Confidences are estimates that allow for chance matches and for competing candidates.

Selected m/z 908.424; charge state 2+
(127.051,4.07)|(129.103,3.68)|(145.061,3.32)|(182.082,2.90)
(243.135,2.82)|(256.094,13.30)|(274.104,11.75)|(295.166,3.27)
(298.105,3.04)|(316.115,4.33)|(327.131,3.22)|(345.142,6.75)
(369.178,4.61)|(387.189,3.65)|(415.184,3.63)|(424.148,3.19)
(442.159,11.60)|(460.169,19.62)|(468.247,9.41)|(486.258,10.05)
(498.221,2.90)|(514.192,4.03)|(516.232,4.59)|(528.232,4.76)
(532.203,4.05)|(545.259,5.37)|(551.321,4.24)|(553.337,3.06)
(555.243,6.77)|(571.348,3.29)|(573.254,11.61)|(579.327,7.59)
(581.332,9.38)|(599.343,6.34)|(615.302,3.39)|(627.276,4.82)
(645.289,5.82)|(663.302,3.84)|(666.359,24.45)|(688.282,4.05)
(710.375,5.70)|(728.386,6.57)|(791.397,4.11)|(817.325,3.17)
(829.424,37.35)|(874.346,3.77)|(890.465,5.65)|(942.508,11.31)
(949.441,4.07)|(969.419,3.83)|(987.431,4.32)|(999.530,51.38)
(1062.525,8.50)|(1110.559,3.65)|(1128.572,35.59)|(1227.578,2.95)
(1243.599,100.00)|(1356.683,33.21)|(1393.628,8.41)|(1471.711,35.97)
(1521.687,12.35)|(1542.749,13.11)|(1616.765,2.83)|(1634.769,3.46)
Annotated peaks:
ion	m/z
y1 +Y	182.082
y2 +L	295.166
y4 +RQ	579.327
y5 +S	666.359
y6 +Y	829.424
y7 +L	942.508
y8 +G	999.530
y9 +E	1128.572
y10 +D	1243.599
y11 +I	1356.683
y12 +D	1471.711
y13 +A	1542.749
b2 +GS	145.061
b3 +E	274.104
b4 +A	345.142
b5 +D	460.169
b6 +I	573.254
b7 +D	688.282
b8 +E	817.325
b9 +G	874.346
b10 +L	987.431
b13 +YSR	1393.628
b14 +Q	1521.687
b15 +L	1634.769
y9-H2O	1110.559
b2-H2O	127.051
b3-H2O	256.094
b4-H2O	327.131
b5-H2O	442.159
b6-H2O	555.243
b10-H2O	969.419
b15-H2O	1616.765
a6	545.259
int EAD-H2O	298.105
int EAD	316.115
int ADID	415.184
Peptide matches:
1. GSEADIDEGLYSRQLY | firm, 99%
Mods: none; Formula: C78H118N20O30; Calculated mass: 1814.8323 Da; Matched intensity: 79%; Bond coverage: 14 of 15; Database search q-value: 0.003; From protein: Ubiquitin-like modifier-activating enzyme 1 (UBA1, P22314); Protein positions: 45-60; Protein's organism: Homo sapiens; Neutral mass: 1814.833 Da

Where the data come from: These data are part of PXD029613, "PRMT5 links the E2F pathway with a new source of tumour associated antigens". The biological material was derived from Homo sapiens. Prep note: protease digestion skipped. Instrument | Orbitrap Fusion Lumos.